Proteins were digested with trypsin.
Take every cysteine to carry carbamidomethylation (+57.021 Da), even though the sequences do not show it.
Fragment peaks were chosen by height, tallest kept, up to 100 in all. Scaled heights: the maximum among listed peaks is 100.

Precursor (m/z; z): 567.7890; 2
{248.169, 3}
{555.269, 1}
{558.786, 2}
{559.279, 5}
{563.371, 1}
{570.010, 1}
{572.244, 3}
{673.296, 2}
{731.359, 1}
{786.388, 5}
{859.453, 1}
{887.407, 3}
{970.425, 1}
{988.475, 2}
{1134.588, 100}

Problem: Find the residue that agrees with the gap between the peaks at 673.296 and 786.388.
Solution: Subtraction gives 113.092, which matches the residue mass of leucine or isoleucine (L/I) (113.084).

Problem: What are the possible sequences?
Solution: NRDGETLTTK
Confidence: very strong, 99%
Other contenders: none in contention

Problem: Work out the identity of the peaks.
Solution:
y_2: 248.169
precursor-H2O++: 558.786
precursor-NH3++: 559.279
b_5: 572.244
b_6: 673.296
b_7: 786.388
b_8: 887.407
b_9-H2O: 970.425
b_9: 988.475
precursor: 1134.588